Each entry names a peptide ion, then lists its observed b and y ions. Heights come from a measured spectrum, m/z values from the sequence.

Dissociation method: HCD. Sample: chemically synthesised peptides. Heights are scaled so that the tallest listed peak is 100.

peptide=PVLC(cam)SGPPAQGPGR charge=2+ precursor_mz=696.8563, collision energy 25
(175.119, 4) "y1",(197.128, 72) "b2",(310.213, 54) "b3",(329.193, 14) "y3",(386.215, 37) "y4"
(390.212, 6) "y8++",(470.243, 39) "b4",(514.273, 13) "y5",(542.254, 12) "y11++",(557.275, 27) "b5"
(585.310, 6) "y6",(598.796, 70) "y12++",(614.297, 36) "b6",(648.330, 10) "y13++",(682.363, 15) "y7"
(711.349, 4) "b7",(779.416, 100) "y8",(808.402, 1) "b8",(836.437, 74) "y9",(879.439, 8) "b9"
(923.469, 91) "y10",(1007.498, 16) "b10",(1064.519, 5) "b11",(1083.500, 81) "y11",(1196.584, 61) "y12"
(1218.594, 1) "b13",(1295.652, 4) "y13"

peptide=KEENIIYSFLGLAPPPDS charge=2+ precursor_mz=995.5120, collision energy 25
(318.130, 2) "y3",(415.182, 11) "y4",(512.235, 100) "y5",(583.272, 7) "y6",(614.314, 2) "b5"
(727.398, 4) "b6",(739.898, 1) "b13++",(753.378, 1) "y8",(836.951, 1) "b15++",(866.462, 1) "y9"
(890.462, 3) "b7",(942.991, 1) "b17++",(1013.530, 1) "y10",(1100.562, 1) "y11",(1124.562, 1) "b9"
(1237.646, 2) "b10",(1263.626, 1) "y12",(1294.668, 1) "b11",(1407.752, 3) "b12",(1478.789, 13) "b13"
(1575.842, 1) "b14"

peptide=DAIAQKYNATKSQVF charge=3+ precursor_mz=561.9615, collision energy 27
(166.086, 63) "y1",(187.071, 29) "b2",(265.155, 8) "y2",(300.155, 26) "b3",(371.193, 6) "b4"
(529.269, 4) "y9++",(593.317, 64) "y10++",(608.340, 7) "y5",(657.346, 21) "y11++",(692.865, 100) "y12++"
(709.388, 10) "y6",(710.365, 11) "b13++",(749.407, 37) "y13++",(759.899, 8) "b14++",(780.425, 7) "y7"
(790.409, 4) "b7",(894.468, 8) "y8",(904.452, 3) "b8",(1057.531, 6) "y9"

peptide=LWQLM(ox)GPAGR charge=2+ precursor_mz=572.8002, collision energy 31
(175.119, 4) "y1",(232.140, 11) "y2",(300.171, 59) "b2",(302.647, 2) "y6++",(359.189, 2) "y7++"
(400.230, 18) "y4",(423.219, 6) "y8++",(428.229, 32) "b3",(457.252, 67) "y5",(516.258, 13) "y9++"
(541.313, 8) "b4",(604.287, 49) "y6",(688.349, 1) "b5",(717.371, 75) "y7",(845.430, 100) "y8"
(1031.509, 6) "y9"

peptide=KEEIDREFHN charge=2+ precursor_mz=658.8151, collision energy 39
(133.061, 37) "y1",(258.145, 31) "b2",(270.120, 100) "y2",(386.203, 6) "b6++",(387.187, 23) "b3"
(417.188, 24) "y3",(450.725, 8) "b7++",(500.271, 7) "b4",(524.259, 10) "b8++",(530.246, 16) "y8++"
(546.231, 7) "y4",(592.788, 70) "b9++",(594.768, 7) "y9++",(615.298, 18) "b5",(702.332, 54) "y5"
(771.400, 19) "b6",(817.359, 41) "y6",(900.442, 41) "b7",(930.443, 46) "y7",(1047.510, 46) "b8"
(1059.485, 80) "y8",(1188.528, 62) "y9"

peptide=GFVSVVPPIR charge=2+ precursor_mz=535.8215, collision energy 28
(175.119, 2) "y1",(205.097, 34) "b2",(291.192, 1) "y5++",(304.166, 16) "b3",(340.726, 1) "y6++"
(384.242, 1) "y7++",(385.256, 4) "y3",(391.198, 9) "b4",(433.777, 2) "y8++",(482.309, 100) "y4"
(490.266, 10) "b5",(581.377, 75) "y5",(589.334, 3) "b6",(680.445, 24) "y6",(767.477, 81) "y7"
(866.546, 12) "y8",(896.524, 1) "b9"

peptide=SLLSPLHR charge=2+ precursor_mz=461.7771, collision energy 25
(175.119, 9) "y1",(201.123, 97) "b2",(261.661, 28) "y4++",(305.177, 19) "y5++",(312.178, 5) "y2"
(314.207, 26) "b3",(361.719, 43) "y6++",(401.239, 14) "b4",(418.261, 7) "y7++",(425.262, 3) "y3"
(498.292, 1) "b5",(522.315, 84) "y4",(609.347, 100) "y5",(611.376, 1) "b6",(722.431, 93) "y6"
(748.435, 1) "b7",(835.515, 1) "y7"